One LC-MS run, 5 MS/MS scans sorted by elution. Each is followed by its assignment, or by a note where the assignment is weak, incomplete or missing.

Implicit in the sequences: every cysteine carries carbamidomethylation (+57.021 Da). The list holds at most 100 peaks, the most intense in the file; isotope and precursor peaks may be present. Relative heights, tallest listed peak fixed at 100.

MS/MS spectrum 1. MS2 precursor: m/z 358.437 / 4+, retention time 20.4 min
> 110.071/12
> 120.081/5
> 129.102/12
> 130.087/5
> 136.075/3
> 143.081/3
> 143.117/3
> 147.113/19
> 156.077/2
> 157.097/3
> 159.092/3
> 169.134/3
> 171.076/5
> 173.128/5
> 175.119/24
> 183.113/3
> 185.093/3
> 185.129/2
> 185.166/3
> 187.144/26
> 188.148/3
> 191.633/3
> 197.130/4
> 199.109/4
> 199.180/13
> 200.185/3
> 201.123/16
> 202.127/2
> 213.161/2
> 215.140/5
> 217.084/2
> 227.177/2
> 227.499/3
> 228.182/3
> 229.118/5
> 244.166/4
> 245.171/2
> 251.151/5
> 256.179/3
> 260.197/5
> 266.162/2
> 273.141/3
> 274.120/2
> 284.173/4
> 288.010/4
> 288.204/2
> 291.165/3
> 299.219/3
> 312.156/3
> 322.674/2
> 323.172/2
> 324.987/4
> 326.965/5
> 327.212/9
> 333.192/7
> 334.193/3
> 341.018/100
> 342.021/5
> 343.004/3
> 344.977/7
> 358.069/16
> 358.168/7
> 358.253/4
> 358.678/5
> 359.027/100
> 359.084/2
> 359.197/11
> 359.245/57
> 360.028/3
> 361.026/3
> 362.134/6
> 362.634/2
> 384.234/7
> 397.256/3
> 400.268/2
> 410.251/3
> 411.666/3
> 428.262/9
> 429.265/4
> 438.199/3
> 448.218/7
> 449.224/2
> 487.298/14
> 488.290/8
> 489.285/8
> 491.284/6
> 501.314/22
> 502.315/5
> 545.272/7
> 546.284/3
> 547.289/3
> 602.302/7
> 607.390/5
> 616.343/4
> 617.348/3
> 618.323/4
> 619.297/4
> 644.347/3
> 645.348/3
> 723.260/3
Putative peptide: PDEEDHVLVLHK
Confidence: uncertain, 45%
Close rivals: none close
Fragment assignments: 110.071 (imm H), 129.102 (y1-H2O), 130.087 (y1-NH3), 147.113 (y1), 185.093 (a2), 266.162 (y2-H2O), 284.173 (y2), 362.134 (b6++), 362.634 (b6++ isotope), 397.256 (y3), 411.666 (b7++), 723.260 (b6)

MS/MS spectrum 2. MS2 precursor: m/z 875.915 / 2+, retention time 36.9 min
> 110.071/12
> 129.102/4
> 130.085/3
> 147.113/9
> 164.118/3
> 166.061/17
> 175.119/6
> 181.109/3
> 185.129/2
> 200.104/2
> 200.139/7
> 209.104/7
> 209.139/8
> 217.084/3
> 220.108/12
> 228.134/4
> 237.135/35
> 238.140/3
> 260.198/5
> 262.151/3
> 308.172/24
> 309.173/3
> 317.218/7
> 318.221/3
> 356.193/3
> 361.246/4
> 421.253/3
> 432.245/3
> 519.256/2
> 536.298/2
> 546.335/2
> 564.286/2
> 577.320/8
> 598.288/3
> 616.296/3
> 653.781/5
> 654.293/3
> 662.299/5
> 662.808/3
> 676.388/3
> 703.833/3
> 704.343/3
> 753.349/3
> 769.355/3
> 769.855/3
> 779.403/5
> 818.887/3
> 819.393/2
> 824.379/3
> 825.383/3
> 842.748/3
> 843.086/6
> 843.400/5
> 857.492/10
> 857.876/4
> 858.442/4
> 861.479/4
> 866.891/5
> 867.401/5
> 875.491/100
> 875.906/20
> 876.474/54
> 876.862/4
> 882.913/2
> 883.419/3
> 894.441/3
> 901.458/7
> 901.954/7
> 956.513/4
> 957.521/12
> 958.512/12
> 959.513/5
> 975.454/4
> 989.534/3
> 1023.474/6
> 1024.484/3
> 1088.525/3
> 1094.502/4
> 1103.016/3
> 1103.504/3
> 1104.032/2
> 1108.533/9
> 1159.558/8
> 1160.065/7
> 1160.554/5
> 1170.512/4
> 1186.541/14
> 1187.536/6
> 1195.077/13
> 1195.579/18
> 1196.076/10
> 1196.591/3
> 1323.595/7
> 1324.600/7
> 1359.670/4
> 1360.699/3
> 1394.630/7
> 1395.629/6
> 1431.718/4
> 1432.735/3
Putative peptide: NLQAHYEDFLQESR isolated at M+1
Confidence: secure, 99%
Close rivals: none close
Calculated mass: 1748.8118 Da
Backbone bonds with an ion: 10 of 13
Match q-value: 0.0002
Protein's organism: Bos taurus
Fragment assignments: 110.071 (imm H), 175.119 (y1), 200.139 (a2), 228.134 (b2), 262.151 (y2), 356.193 (b3), 519.256 (y4), 536.298 (a5), 564.286 (b5), 616.296 (b10++), 653.781 (y10-NH3++), 662.299 (y10++), 779.403 (y6), 866.891 (p-NH3++), 894.441 (y7), 1023.474 (y8), 1024.484 (y8 isotope), 1186.541 (y9), 1187.536 (y9 isotope), 1323.595 (y10), 1324.600 (y10 isotope), 1394.630 (y11), 1395.629 (y11 isotope)

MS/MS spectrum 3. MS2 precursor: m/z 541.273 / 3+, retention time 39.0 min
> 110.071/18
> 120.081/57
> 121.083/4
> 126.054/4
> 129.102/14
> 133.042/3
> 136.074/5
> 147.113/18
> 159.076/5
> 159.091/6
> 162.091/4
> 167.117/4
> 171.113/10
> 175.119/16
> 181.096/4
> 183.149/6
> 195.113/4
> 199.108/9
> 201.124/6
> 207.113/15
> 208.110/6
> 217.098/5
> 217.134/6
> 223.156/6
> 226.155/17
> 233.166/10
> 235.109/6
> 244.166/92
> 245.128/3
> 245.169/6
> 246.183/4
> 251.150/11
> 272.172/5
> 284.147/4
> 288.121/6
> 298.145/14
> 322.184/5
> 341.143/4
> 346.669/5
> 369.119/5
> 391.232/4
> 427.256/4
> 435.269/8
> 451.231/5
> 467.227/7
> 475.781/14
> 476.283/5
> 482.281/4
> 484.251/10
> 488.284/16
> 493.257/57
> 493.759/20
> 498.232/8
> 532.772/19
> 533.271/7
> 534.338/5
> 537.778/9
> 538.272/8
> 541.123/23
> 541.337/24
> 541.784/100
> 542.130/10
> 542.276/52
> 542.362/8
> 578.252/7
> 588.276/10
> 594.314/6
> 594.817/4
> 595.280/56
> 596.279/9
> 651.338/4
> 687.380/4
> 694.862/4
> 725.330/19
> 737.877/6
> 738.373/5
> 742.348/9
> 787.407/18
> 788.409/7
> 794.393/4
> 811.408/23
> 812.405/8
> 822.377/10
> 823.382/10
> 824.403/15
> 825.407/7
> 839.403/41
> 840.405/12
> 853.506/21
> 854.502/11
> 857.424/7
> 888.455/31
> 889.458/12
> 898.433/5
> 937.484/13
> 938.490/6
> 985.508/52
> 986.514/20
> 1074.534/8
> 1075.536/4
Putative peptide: FSAELHLVHWN(-17.03)SAK
Confidence: favoured, 65%
Close rivals: none close
Fragment assignments: 110.071 (imm H), 120.081 (imm F), 121.083 (imm F isotope), 129.102 (y1-H2O), 147.113 (y1), 159.091 (imm W), 201.124 (y2-NH3), 207.113 (a2), 217.098 (b2-H2O), 235.109 (b2), 451.231 (AELH internal), 537.778 (y9++), 588.276 (y5), 594.314 (y10++), 594.817 (y10++ isotope), 725.330 (y6), 737.877 (y13++), 738.373 (y13++ isotope), 811.408 (p++), 824.403 (y7), 825.407 (y7 isotope), 937.484 (y8), 938.490 (y8 isotope), 1074.534 (y9), 1075.536 (y9 isotope)

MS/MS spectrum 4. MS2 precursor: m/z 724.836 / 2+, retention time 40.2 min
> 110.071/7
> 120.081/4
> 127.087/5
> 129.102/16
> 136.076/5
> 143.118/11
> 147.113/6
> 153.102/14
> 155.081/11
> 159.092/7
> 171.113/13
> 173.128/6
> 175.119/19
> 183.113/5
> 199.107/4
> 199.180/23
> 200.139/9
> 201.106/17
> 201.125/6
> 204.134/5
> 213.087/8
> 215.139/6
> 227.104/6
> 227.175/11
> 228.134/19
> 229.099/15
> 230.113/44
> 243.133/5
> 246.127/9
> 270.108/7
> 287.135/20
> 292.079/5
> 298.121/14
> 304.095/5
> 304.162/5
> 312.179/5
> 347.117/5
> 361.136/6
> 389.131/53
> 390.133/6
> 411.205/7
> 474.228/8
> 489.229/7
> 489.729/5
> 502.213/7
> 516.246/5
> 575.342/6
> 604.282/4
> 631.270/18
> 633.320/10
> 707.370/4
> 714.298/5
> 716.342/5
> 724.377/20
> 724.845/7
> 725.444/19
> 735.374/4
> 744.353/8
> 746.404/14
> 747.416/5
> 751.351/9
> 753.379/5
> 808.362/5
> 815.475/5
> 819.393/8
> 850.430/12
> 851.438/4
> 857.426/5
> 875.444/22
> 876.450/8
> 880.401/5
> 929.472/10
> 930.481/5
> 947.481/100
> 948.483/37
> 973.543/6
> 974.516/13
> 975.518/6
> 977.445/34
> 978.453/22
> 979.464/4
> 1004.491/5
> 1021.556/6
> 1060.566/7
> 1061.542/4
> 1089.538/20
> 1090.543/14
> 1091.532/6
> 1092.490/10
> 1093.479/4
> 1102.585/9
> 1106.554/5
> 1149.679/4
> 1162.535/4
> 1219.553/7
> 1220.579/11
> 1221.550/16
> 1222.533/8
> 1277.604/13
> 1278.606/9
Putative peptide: KIWCFGPDGTGPN
Confidence: favoured, 75%
Close rivals: none close
Fragment assignments: 120.081 (imm F), 159.092 (imm W), 213.087 (y2-NH3), 230.113 (y2), 270.108 (y3-NH3), 287.135 (y3), 707.370 (a5), 714.298 (y8), 735.374 (b5), 1162.535 (b10), 1219.553 (b11)

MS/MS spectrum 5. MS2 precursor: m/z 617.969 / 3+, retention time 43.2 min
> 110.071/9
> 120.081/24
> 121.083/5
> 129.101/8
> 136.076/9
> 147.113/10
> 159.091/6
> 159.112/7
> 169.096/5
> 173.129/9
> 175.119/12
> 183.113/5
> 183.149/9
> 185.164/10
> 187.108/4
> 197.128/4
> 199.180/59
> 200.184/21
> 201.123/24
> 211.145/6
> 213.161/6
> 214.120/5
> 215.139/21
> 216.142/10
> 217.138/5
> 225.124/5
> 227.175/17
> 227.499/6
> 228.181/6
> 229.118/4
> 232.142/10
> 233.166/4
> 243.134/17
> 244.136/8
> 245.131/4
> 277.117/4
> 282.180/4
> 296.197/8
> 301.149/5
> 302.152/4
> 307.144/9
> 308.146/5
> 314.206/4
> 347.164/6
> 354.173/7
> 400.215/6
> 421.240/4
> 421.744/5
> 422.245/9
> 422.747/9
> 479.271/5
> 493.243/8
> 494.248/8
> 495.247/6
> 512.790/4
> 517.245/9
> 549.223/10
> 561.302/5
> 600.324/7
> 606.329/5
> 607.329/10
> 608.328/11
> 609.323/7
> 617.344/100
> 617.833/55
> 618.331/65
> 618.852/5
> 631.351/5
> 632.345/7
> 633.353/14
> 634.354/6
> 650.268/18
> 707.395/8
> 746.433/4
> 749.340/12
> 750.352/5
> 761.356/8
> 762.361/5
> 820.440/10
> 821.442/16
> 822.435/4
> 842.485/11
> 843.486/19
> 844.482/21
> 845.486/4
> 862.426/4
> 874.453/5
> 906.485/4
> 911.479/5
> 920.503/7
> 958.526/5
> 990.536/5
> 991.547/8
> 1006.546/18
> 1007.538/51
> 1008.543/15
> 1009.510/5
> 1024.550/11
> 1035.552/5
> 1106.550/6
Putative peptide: EVPAGQYPFIVTSDDGR isolated at M+1
Confidence: probable, 95%
Close rivals: none close
Calculated mass: 1849.8846 Da
Backbone bonds with an ion: 10 of 16
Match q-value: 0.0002
Protein's organism: Bos taurus
Fragment assignments: 120.081 (imm F), 121.083 (imm F isotope), 136.076 (imm Y), 175.119 (y1), 201.123 (a2), 229.118 (b2), 232.142 (y2), 347.164 (y3), 549.223 (y5), 650.268 (y6), 749.340 (y7), 862.426 (y8), 1009.510 (y9), 1106.550 (y10)

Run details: The sample comes from Bos taurus. Digestion: trypsin. Tandem mass spectra were obtained on Q Exactive HF by means of HCD fragmentation.